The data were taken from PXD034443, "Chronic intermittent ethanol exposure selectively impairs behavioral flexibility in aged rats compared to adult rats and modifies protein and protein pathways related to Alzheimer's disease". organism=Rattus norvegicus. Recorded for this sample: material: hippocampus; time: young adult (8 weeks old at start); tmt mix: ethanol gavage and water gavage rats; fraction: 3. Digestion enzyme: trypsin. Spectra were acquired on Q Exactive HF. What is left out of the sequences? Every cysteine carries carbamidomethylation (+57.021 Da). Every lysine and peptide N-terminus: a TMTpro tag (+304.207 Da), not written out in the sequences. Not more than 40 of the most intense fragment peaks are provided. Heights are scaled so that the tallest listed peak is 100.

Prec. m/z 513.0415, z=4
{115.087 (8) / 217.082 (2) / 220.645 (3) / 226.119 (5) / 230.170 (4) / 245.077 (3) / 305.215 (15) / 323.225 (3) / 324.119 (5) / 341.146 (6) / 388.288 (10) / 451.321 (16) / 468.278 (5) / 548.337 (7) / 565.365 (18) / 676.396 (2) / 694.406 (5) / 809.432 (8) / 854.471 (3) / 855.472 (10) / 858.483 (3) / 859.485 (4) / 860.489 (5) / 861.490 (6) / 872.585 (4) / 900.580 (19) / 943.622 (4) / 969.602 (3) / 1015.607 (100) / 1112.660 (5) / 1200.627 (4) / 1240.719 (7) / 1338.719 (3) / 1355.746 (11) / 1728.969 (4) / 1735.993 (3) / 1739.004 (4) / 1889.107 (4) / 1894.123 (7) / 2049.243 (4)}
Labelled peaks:
ion	m/z
y1	451.321
y2	565.365
y3	694.406
y4	809.432
b1	468.278
b2	900.580
b3	1015.607
b4	1112.660
b5	1240.719
b6	1355.746
y2-NH3	548.337
y3-H2O	676.396
b6-NH3	1338.719
a2	872.585
int. DE-CO	217.082
int. PQ	226.119
int. DE	245.077
int. DPQ	341.146
tag ion	305.215
Plausible peptides:
1. YKDPQDENK 99%
Formula: C72[13C]21H148N16[15N]6O28; Calculated mass: 2048.1360 Da; Precursor error: +0.4 ppm; Cleavages seen: 8 of 8; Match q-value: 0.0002; Precursor neutral mass: 2048.137 Da